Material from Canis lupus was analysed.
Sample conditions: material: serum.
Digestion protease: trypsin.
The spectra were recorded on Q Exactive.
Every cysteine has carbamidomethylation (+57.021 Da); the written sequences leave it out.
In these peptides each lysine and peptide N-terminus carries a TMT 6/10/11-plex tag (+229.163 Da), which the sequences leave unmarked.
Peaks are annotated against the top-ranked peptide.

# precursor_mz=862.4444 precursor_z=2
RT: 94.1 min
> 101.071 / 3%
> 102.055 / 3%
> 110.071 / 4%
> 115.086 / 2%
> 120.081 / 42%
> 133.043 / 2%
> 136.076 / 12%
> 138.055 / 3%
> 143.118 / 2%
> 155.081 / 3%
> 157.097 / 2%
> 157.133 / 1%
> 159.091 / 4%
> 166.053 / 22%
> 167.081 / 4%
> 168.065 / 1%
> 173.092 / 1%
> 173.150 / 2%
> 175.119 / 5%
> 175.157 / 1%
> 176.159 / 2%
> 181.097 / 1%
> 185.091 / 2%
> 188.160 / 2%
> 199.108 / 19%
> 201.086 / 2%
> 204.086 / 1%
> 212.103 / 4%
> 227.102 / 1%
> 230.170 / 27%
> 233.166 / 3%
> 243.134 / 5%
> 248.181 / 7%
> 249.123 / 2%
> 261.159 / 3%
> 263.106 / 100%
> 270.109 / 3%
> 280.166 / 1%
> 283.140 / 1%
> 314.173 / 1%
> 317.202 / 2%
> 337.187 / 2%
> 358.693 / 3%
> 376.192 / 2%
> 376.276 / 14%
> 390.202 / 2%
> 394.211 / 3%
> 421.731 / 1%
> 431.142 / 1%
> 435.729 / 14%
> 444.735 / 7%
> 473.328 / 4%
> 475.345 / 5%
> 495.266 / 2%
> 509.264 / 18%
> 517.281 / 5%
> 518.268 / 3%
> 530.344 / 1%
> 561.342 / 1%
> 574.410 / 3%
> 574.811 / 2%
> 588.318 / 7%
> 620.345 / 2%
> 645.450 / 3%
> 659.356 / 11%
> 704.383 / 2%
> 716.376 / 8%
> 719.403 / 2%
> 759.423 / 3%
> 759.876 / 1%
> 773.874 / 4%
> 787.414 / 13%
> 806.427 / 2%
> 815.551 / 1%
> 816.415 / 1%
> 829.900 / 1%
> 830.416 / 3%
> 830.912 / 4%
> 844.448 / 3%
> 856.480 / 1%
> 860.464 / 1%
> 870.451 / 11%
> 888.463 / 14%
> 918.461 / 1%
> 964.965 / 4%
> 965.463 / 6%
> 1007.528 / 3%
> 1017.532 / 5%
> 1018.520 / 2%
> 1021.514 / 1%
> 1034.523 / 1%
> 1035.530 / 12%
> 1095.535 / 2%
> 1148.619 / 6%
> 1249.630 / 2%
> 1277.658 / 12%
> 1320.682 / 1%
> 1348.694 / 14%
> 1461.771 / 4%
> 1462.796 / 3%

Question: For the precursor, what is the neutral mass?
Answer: Computed: 1722.874 Da. Method: (m/z − 1.00728) × 2.

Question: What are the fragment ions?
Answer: imm. E = 102.055; imm. F = 120.081; internal AT-H2O = 155.081; y1 = 166.053; internal AT = 173.092; y2-CH4SO = 199.108; internal EA = 201.086; tag ion = 230.170; internal FL-CO = 233.166; internal LE = 243.134; internal TF = 249.123; internal FL = 261.159; y2 = 263.106; internal LEA = 314.173; y3 = 376.192; internal FLE = 390.202; b3 = 517.281; b4 = 588.318; b5 = 659.356; b6 = 716.376; a7 = 759.423; b7 = 787.414; a8 = 860.464; b8-H2O = 870.451; b8 = 888.463; b9 = 1035.530; b10 = 1148.619; b11 = 1277.658; b12 = 1348.694; b13 = 1461.771

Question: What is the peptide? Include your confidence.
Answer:
* GTEAAGATFLEAIPM(+15.99): 90%
* GTEAAGATFLEAIP(+15.99)M: 10%
The peaks do not settle the modification site.

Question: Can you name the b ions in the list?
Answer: b3, b4, b5, b6, b7, b8, b9, b10, b11, b12 and b13.